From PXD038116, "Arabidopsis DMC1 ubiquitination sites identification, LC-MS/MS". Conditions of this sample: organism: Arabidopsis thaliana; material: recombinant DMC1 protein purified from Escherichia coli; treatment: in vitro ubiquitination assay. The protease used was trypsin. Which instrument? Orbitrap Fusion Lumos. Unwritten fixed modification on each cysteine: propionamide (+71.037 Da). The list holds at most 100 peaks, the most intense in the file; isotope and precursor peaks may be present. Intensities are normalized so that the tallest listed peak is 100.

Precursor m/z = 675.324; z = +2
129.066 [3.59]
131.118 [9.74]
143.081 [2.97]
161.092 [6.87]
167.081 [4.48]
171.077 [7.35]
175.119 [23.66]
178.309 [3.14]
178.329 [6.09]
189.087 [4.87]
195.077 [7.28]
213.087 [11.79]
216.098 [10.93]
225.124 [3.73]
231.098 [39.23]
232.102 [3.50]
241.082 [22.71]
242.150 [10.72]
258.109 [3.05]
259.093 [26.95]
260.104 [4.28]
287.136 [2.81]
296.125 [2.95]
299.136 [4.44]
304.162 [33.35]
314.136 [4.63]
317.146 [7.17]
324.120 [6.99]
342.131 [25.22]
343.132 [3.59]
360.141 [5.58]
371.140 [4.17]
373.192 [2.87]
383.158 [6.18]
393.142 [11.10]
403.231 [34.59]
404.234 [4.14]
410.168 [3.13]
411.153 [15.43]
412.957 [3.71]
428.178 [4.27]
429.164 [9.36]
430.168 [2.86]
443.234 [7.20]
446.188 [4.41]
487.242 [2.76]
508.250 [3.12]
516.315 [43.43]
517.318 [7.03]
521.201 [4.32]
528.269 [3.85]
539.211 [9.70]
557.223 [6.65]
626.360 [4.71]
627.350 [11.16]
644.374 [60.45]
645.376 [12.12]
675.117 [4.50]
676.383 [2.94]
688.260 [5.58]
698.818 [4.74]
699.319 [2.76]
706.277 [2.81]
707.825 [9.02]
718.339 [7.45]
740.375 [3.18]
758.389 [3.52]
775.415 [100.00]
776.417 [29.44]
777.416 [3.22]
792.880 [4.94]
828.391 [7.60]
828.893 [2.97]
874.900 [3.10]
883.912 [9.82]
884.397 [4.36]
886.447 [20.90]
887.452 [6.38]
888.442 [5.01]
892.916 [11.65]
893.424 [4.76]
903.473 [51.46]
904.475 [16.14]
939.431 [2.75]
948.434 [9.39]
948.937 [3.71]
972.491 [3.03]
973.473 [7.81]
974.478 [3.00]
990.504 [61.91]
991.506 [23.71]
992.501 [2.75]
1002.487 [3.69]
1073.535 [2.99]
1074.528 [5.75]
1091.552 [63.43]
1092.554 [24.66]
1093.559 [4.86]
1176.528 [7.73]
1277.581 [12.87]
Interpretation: EETSQMQLVER - 99%
Modifications: none; Matched intensity: 77%; Bond coverage: 9 of 10; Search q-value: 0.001; Precursor neutral mass: 1348.633 Da; Specificity: one end was not made by the enzyme; Order not shown by the fragments: none
What each peak is: 161.09 -> internal-TS-CO; 171.08 -> internal-TS-H2O; 175.12 -> y1; 189.09 -> internal-TS; 216.10 -> internal-SQ; 231.10 -> a2; 232.10 -> a2 isotope; 241.08 -> b2-H2O; 242.15 -> internal-QL; 259.09 -> b2; 287.14 -> y2-NH3; 299.14 -> internal-TSQ-H2O; 304.16 -> y2; 317.15 -> internal-TSQ; 342.13 -> b3-H2O; 343.13 -> b3-H2O isotope; 360.14 -> b3; 373.19 -> internal-MQL; 403.23 -> y3; 404.23 -> y3 isotope; 429.16 -> b4-H2O; 430.17 -> b4-H2O isotope; 443.23 -> y7-H2O 2+; 446.19 -> internal-ETSQ; 487.24 -> y8-NH3 2+; 516.32 -> y4; 517.32 -> y4 isotope; 557.22 -> b5-H2O; 626.36 -> y5-H2O; 627.35 -> y5-NH3; 644.37 -> y5; 645.38 -> y5 isotope; 688.26 -> b6-H2O; 706.28 -> b6; 758.39 -> y6-NH3; 775.42 -> y6; 776.42 -> y6 isotope; 777.42 -> y6 2nd isotope; 886.45 -> y7-NH3; 887.45 -> y7-NH3 isotope; 903.47 -> y7; 904.48 -> y7 isotope; 972.49 -> y8-H2O; 973.47 -> y8-NH3; 974.48 -> y8-NH3 isotope; 990.50 -> y8; 991.51 -> y8 isotope; 992.50 -> y8 2nd isotope; 1073.54 -> y9-H2O; 1074.53 -> y9-NH3; 1091.55 -> y9; 1092.55 -> y9 isotope; 1093.56 -> y9 2nd isotope